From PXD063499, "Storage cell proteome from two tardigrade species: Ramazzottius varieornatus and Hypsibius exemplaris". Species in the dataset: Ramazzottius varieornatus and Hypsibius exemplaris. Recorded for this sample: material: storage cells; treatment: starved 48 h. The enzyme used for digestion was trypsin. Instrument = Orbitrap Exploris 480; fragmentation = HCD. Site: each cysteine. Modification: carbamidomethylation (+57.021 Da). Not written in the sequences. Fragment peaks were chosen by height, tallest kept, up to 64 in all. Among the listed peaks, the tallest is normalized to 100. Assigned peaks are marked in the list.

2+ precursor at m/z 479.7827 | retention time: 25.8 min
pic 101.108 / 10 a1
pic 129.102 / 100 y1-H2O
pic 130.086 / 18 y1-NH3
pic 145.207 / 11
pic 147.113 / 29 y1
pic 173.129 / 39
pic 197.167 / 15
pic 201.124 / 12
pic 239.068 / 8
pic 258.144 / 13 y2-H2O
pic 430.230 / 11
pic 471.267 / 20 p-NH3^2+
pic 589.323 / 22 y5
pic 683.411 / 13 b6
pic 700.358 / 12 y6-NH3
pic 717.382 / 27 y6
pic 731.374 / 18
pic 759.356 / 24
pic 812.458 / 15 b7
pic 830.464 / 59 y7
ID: KLQELAEK
How sure: 98%
Modified residues: none; Chemical formula: C42H75N11O14; Precursor mass error: +1.4 ppm; Intensity explained: 71%; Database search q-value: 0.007; Protein: SH3 domain-binding protein 5-like (BV898_10287, A0A1W0WK63); Organism: Hypsibius exemplaris; Observed mass: 957.551 Da; Order not fixed by the main ion series: E4-A6